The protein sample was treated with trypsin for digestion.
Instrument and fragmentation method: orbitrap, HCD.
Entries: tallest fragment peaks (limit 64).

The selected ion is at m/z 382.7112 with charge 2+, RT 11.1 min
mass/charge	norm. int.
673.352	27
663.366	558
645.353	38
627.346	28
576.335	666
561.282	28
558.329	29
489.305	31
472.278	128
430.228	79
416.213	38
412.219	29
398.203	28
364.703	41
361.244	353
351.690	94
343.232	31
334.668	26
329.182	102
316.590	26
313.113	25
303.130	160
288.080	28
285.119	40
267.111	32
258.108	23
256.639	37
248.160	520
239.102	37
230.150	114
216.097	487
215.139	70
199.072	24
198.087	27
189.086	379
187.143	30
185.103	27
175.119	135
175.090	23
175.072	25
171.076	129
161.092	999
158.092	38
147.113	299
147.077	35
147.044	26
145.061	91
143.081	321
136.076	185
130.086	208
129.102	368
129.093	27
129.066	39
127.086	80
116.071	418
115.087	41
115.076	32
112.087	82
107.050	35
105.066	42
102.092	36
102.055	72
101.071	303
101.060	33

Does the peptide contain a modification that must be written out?
No.

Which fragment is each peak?
- 101.071: imm(Q)
- 129.102: y1-18
- 130.086: y1-17
- 147.077: int(SS-28)
- 147.113: y1
- 161.092: a2
- 171.076: b2-18
- 175.072: int(SS)
- 187.143: int(LT-28)
- 189.086: b2
- 198.087: int(SQ-18)
- 215.139: int(LT)
- 216.097: int(SQ)
- 230.150: y2-18
- 248.160: y2
- 258.108: b3-18
- 285.119: int(SSQ-18)
- 303.130: int(SSQ)
- 329.182: int(SQL)
- 343.232: y3-18
- 361.244: y3
- 416.213: int(SSQL)
- 430.228: int(SQLT)
- 472.278: y4-17
- 489.305: y4
- 558.329: y5-18
- 576.335: y5
- 645.353: y6-18
- 663.366: y6

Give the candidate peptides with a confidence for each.
TSSQLTK
Posterior probability: 99%
Other possibilities: none in contention

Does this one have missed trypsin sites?
Zero missed sites.